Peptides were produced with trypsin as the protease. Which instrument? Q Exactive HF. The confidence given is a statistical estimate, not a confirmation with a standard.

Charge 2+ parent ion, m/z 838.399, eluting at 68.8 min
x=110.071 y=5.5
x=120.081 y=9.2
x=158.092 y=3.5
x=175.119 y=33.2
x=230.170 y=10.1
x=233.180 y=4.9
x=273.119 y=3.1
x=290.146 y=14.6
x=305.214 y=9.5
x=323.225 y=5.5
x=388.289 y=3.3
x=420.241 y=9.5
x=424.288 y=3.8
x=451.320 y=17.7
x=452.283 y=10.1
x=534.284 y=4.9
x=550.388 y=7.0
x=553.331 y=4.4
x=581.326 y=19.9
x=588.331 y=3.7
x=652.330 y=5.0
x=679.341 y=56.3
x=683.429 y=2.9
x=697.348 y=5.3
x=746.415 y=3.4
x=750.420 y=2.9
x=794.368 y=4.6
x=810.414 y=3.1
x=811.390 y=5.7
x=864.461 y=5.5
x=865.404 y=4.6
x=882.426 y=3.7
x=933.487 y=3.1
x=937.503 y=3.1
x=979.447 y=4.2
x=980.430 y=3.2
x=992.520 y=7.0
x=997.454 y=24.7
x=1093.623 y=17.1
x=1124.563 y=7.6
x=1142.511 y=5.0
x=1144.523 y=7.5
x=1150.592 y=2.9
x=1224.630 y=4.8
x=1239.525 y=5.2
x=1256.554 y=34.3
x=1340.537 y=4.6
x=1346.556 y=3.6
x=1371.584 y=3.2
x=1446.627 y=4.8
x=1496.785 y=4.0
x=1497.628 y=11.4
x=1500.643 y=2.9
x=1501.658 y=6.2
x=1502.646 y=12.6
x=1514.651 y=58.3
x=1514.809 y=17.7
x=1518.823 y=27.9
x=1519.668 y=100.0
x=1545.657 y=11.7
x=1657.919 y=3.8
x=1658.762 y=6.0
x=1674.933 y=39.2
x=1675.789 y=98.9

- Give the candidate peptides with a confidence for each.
  * (+304.21)-DNYNADFLEDR [near certain]

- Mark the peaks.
  * 120.081 = imm. F
* 158.092 = y1-17
* 175.119 = y1
* 273.119 = y2-17
* 290.146 = y2
* 305.214 = cleaved tag
* 420.241 = b1
* 534.284 = b2
* 679.341 = y5
* 697.348 = b3
* 794.368 = y6
* 811.390 = b4
* 865.404 = y7
* 882.426 = b5
* 979.447 = y8
* 980.430 = b6-17
* 997.454 = b6
* 1142.511 = y9
* 1144.523 = b7
* 1239.525 = y10-17
* 1256.554 = y10
* 1675.789 = precursor

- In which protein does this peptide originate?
  Sorting nexin-16 (Snx16, P57769), residues 174 to 184 (other genes whose proteins hold it: 1).